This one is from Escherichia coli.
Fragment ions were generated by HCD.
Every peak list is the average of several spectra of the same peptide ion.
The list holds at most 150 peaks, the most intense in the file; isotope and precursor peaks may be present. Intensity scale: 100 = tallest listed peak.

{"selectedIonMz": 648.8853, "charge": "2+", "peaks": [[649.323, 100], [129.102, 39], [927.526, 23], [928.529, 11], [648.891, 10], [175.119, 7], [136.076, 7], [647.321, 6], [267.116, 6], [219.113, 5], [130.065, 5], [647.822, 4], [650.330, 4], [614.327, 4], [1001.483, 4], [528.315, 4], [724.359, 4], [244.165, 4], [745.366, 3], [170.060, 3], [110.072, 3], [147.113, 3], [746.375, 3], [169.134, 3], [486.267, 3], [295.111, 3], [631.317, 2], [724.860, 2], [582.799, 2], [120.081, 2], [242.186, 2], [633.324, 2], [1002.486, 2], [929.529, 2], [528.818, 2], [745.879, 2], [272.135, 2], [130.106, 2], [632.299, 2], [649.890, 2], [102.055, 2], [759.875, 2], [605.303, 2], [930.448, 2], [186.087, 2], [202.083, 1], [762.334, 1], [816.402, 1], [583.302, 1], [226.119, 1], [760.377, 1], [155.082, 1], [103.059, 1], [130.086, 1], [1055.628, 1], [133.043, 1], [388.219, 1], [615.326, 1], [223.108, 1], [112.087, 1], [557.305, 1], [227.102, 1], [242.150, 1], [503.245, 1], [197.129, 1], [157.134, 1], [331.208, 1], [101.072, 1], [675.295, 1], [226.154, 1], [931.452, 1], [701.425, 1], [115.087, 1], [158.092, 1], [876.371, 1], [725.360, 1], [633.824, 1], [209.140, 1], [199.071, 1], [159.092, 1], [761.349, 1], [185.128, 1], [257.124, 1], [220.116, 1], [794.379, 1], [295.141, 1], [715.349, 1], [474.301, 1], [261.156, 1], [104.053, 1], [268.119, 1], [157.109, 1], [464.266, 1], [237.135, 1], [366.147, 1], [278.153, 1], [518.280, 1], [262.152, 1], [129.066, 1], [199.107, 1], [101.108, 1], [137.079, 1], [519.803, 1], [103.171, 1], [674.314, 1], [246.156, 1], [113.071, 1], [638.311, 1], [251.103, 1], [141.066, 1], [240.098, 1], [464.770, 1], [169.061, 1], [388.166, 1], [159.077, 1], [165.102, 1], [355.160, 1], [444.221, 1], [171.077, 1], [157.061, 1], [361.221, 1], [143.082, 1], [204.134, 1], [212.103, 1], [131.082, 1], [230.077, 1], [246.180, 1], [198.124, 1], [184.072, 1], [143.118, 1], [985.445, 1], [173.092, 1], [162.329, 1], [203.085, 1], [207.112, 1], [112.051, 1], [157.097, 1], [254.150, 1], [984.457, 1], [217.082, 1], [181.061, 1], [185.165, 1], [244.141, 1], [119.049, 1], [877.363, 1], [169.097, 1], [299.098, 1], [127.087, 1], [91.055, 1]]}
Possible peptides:
* AGIKPEQVLVSR [99%]
Calculated mass: 1295.7561 Da; Intensity explained: 19%; Backbone bonds with an ion: 8 of 11
Annotation:
927.526	y8
928.529	y8 13C
648.891	p 2+
175.119	y1
528.315	y9 2+
929.529	y8 13C2
528.818	y9 2+ 13C
102.055	immonium E
1055.628	y9
112.087	immonium R-NH3
242.150	b3
101.072	a2
701.425	y6
158.092	y1-NH3
474.301	y4
157.109	y1-H2O
464.266	y8 2+
262.152	y2
129.066	b2
101.108	immonium K
519.803	y9-NH3 2+
464.770	y8 2+ 13C
355.160	PEQ internal
361.221	y3
244.141	y2-H2O